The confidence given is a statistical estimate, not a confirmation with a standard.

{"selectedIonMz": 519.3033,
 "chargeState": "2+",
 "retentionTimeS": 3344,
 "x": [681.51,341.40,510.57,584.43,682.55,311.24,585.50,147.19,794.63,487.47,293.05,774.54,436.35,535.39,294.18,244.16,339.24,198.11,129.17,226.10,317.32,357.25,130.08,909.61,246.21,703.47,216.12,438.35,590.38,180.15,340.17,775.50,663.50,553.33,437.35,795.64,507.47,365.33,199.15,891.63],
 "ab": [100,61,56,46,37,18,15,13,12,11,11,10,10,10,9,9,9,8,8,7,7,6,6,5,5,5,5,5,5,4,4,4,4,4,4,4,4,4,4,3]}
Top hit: QS[Formyl]LPPGLAVK
Assignment confidence: likely, 75%
Next best: [Formyl]-QSLPPGLAVK [long shot, 10%]
The site of the modification is ambiguous.
Measured neutral mass: 1036.592 Da
Explained peaks (top candidate):
- y1-H2O, 129.17
- y1, 147.19
- a2, 216.12
- b2-H2O, 226.10
- b2, 244.16
- y2, 246.21
- y6++, 293.05
- y3, 317.32
- b3-H2O, 339.24
- y7++, 341.40
- b3, 357.25
- b4-H2O, 436.35
- y5, 487.47
- precursor-H2O++, 510.57
- y6, 584.43
- y6 iso1, 585.50
- b6-H2O, 590.38
- y7-H2O, 663.50
- y7, 681.51
- y7 iso1, 682.55
- b7-H2O, 703.47
- b8-H2O, 774.54
- y8, 794.63
- y8 iso1, 795.64
- y9, 909.61

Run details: Taxonomy: Homo sapiens. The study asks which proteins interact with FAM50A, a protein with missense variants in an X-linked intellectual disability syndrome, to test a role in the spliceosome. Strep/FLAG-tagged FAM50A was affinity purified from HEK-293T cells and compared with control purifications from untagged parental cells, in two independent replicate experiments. Conditions of this sample: strain: HEK-293T/17; material: cells, whole-cell extract; extract: streptavidin affinity purification, on-bead tryptic digest. The sample was digested using trypsin. How were the spectra acquired? On Orbitrap Fusion, using HCD. Low-resolution MS/MS; allow 0.5 m/z on fragment masses.